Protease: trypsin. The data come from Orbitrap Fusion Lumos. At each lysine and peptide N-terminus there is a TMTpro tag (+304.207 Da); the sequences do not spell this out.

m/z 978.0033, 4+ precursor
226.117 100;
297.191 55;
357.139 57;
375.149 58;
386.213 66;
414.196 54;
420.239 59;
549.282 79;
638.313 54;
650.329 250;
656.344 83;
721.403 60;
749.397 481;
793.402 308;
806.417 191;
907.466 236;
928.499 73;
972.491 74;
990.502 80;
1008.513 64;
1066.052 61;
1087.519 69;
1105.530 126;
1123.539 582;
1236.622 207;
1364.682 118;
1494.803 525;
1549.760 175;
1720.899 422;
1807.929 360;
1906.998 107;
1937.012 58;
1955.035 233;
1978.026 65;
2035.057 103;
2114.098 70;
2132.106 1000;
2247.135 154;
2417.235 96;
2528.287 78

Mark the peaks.
| m/z | ion |
|---|---|
| 386.213 | y4 |
| 656.344 | y7 |
| 793.402 | y8 |
| 1494.803 | y12 |
| 1720.899 | y14 |
| 1807.929 | y15 |
| 1906.998 | y16 |
| 1978.026 | y17 |
| 2035.057 | y18 |
| 2132.106 | y19 |
| 2247.135 | y20 |
| 2417.235 | y22 |
| 420.239 | b1 |
| 549.282 | b2 |
| 650.329 | b3 |
| 749.397 | b4 |
| 806.417 | b5 |
| 907.466 | b6 |
| 1008.513 | b7 |
| 1123.539 | b8 |
| 1236.622 | b9 |
| 1364.682 | b10 |
| 1549.760 | b12 |
| 2114.098 | y19-H2O |
| 2528.287 | y23-NH3 |
| 990.502 | b7-H2O |
| 1105.530 | b8-H2O |
| 721.403 | a4 |
| 226.117 | internal PGA |
| 375.149 | internal GTTD |
| 414.196 | internal QGID |
| 928.499 | internal PEPGKD |

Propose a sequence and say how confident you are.
DETVGTTDLQQGIDPGAVSPEPGKDHAAQGPGR, confident

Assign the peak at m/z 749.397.
m/z 749.397 is labelled b4, which refers to the first 4 residues (DETV), charge 1+.